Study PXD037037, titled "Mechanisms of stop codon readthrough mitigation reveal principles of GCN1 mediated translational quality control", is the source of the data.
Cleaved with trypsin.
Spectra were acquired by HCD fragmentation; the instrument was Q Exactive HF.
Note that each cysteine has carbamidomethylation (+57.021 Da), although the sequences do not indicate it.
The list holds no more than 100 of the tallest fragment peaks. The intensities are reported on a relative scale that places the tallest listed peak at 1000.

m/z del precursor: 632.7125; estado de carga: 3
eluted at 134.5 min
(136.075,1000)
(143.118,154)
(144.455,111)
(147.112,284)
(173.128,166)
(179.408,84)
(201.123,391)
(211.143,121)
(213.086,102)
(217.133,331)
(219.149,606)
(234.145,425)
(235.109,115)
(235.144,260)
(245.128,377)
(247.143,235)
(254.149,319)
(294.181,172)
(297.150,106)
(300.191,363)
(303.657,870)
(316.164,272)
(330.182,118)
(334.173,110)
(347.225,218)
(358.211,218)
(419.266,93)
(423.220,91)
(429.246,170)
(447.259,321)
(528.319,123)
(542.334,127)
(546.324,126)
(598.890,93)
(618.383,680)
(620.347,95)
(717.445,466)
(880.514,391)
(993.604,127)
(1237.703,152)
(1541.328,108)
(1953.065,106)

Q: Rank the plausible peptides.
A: VFSIVIPFLYVGTLISK - high

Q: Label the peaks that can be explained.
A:
136.075 → Y immonium
618.383 → y6
219.149 → a2
717.445 → y7
234.145 → y2
880.514 → y8
201.123 → SI internal
245.128 → PF internal
300.191 → SIV internal
217.133 → PF-CO internal
447.259 → b4
147.112 → y1
316.164 → b3-H2O
247.143 → b2
358.211 → IPF internal
347.225 → y3
429.246 → b4-H2O
173.128 → SI-CO internal
1237.703 → y11
993.604 → y9
546.324 → b5
528.319 → b5-H2O
211.143 → IP internal
235.109 → FS internal
334.173 → b3
419.266 → a4

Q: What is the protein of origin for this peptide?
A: Essential MCU regulator, mitochondrial (SMDT1, Q9H4I9, Homo sapiens), residues 70 to 86.

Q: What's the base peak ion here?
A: At m/z 136.075: Y immonium, corresponding to the immonium ion of tyrosine.

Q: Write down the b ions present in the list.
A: b2, b3, b4 and b5.